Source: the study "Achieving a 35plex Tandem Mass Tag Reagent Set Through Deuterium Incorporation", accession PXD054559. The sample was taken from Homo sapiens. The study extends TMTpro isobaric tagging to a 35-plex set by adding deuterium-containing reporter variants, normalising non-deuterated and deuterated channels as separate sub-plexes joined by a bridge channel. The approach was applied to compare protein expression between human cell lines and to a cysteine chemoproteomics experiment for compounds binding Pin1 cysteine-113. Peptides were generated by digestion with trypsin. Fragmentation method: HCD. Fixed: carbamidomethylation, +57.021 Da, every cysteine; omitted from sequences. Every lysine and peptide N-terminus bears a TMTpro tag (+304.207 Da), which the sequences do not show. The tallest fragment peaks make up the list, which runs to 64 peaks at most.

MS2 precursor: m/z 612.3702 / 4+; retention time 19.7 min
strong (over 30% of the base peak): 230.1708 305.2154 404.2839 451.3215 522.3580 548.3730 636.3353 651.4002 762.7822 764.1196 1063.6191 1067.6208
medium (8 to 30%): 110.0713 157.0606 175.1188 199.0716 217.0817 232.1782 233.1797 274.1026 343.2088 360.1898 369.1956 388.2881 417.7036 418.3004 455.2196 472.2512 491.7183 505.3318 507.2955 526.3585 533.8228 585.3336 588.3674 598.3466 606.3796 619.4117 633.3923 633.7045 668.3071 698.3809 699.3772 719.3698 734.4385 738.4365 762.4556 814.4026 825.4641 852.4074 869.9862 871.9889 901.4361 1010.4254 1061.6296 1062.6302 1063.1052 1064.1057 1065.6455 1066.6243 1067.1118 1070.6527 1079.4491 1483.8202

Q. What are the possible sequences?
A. KAEEEAEAKPK
Assignment confidence: 98%

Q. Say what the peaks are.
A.
- y1, 451.3215
- y2, 548.3730
- y4^2, 526.3585
- b4, 1066.6243
- b4^2, 533.8228
- b5^2, 598.3466
- b7^2, 698.3809
- b9^3, 633.7045
- internal-EAK, 633.3923
- intact tag, 305.2154

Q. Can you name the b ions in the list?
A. b4, b5, b7 and b9.

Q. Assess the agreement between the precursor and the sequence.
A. The calculated m/z is 612.3719, so the error is -2.8 ppm.

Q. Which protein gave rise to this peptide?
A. Probable ATP-dependent RNA helicase DDX23 (DDX23, Q9BUQ8), residues 152 to 162.